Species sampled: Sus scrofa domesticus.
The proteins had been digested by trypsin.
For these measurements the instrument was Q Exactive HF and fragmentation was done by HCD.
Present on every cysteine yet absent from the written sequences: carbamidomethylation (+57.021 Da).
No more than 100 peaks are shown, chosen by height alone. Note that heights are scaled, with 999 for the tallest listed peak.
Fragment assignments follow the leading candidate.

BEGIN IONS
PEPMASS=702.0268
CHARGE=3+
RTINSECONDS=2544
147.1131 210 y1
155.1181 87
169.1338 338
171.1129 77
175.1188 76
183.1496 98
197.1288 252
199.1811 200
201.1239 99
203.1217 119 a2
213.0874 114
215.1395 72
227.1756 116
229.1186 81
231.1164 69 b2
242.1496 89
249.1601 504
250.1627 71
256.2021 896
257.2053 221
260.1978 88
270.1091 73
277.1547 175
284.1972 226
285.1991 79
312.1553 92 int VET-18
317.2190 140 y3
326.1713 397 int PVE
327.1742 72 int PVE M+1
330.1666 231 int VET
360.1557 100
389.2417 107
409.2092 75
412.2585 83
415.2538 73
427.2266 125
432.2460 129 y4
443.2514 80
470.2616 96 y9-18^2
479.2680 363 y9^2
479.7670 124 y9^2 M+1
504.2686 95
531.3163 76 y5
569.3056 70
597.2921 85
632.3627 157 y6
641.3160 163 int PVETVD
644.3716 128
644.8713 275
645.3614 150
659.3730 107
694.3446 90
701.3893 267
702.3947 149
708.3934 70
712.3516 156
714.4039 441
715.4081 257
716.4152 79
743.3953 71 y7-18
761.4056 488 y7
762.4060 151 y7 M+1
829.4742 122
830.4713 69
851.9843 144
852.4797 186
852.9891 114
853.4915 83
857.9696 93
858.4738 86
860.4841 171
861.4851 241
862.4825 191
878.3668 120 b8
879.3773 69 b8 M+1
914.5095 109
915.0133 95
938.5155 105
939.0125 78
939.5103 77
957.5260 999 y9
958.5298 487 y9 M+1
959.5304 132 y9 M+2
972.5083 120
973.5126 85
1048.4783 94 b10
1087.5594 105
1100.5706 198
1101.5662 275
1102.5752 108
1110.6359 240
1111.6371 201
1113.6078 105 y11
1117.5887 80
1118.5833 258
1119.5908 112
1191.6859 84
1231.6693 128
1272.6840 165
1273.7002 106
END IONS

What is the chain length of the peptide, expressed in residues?
Length: 20 residues.

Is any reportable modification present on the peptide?
No.

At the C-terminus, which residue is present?
K, lysine.

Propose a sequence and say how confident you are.
VMAENEFGIGVPVETVDAVK, 99%

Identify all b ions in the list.
b2, b8 and b10.

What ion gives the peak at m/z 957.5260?
m/z 957.5260 is assigned as y9, that is, the last 9 residues (PVETVDAVK), charge 1+.

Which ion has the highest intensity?
m/z 957.5260 = y9; the last 9 residues (PVETVDAVK), charge 1+.

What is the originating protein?
Titin (A0A480SN35), residues 18964 to 18983 (other genes whose proteins hold it: 19).